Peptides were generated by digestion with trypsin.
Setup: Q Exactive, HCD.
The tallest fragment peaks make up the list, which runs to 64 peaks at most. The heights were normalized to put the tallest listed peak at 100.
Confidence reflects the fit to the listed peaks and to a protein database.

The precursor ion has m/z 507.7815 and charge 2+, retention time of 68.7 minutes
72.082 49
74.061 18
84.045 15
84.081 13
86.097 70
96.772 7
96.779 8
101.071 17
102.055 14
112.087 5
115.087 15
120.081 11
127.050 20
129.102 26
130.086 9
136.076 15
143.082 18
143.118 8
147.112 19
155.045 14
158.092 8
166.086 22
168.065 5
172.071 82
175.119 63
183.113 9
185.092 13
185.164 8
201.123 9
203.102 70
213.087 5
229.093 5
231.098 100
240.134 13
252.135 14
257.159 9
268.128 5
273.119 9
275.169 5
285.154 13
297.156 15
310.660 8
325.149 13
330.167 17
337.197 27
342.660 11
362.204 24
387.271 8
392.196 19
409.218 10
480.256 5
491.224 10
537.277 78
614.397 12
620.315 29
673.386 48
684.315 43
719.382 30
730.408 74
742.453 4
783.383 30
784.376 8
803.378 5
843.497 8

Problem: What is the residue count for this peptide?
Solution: Residue count: 10.

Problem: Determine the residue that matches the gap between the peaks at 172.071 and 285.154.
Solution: A difference of 113.083 is observed; it matches leucine or isoleucine (L/I), residue mass 113.084.

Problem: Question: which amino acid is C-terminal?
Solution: K (lysine).

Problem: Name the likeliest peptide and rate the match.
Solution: GNLGPTISQK 99%

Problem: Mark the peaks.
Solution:
- 74.061: imm. T
- 84.045: imm. Q-17
- 84.081: imm. K-17
- 86.097: imm. L/I
- 101.071: imm. Q
- 129.102: y1-18
- 130.086: y1-17
- 147.112: y1
- 155.045: b2-17
- 172.071: b2
- 257.159: a3
- 268.128: b3-17
- 275.169: y2
- 285.154: b3
- 325.149: b4-17
- 337.197: y6(2+)
- 362.204: y3
- 673.386: y6
- 730.408: y7
- 843.497: y8

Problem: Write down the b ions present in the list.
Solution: b2 and b3.

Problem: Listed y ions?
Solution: y1, y2, y3, y6, y7 and y8.